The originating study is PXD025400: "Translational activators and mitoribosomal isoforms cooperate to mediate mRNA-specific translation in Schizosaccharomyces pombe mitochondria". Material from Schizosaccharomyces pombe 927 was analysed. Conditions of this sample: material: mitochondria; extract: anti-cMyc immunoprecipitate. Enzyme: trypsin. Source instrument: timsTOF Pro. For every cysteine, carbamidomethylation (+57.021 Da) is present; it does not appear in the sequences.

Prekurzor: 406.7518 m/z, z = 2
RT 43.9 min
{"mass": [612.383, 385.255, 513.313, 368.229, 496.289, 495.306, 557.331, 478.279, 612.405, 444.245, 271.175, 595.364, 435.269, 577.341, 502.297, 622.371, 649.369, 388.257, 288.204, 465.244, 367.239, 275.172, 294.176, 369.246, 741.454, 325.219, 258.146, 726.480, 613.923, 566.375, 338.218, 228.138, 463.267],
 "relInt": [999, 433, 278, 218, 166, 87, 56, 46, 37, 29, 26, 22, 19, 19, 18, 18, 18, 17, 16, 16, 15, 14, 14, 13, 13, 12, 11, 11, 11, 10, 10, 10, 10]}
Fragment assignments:
* 288.204 = y2
* 385.255 = y3
* 513.313 = y4
* 612.383 = y5
* 271.175 = y2-NH3
* 368.229 = y3-NH3
* 495.306 = y4-H2O
* 496.289 = y4-NH3
* 595.364 = y5-NH3
Possible peptides:
- SIVQPIR	0.99
Mods: none
Elemental formula: C36H65N11O10
Share of listed intensity explained: 83%
Backbone bonds with an ion: 4 of 6
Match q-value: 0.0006
Protein's organism: Schizosaccharomyces pombe
Order not fixed by the main ion series: S1-I2, I6-R7